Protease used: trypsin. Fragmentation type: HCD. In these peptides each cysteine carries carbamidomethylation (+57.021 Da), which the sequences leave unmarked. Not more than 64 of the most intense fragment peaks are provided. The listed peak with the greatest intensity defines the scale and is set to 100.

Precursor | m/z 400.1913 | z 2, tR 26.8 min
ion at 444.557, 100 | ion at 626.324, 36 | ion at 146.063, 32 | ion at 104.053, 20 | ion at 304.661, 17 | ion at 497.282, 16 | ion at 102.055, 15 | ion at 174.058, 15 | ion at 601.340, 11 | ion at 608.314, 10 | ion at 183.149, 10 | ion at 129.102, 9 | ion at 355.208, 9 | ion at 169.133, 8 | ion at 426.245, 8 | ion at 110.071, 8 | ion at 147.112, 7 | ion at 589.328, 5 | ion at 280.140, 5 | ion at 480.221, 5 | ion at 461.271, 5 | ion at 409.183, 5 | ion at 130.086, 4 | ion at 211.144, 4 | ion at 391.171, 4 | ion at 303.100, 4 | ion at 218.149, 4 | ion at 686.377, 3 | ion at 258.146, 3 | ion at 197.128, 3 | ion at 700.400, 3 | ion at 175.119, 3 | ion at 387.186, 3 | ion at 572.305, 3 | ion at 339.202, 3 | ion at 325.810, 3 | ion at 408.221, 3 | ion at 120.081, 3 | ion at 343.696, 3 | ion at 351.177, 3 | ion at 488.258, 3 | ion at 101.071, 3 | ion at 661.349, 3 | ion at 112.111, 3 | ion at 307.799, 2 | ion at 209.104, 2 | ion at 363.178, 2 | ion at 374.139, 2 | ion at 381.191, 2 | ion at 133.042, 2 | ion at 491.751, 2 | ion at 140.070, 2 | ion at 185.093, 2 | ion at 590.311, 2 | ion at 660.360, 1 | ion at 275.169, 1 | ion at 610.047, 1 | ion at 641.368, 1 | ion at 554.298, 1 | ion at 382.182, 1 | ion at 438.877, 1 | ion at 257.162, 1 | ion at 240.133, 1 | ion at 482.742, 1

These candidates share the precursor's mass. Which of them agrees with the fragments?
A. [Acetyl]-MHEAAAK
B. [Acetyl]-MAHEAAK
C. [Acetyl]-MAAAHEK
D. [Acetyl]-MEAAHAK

Choice D, [Acetyl]-MEAAHAK.

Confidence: 99%
What each peak is: 102.06 (immonium E) | 104.05 (immonium M) | 110.07 (immonium H) | 129.10 (y1-H2O) | 130.09 (y1-NH3) | 146.06 (a1) | 147.11 (y1) | 174.06 (b1) | 209.10 (int AH) | 218.15 (y2) | 280.14 (int AAH) | 303.10 (b2) | 304.66 (y6-H2O++) | 351.18 (int AAHA) | 355.21 (y3) | 374.14 (b3) | 409.18 (int EAAH) | 426.25 (y4) | 497.28 (y5) | 608.31 (y6-H2O) | 626.32 (y6)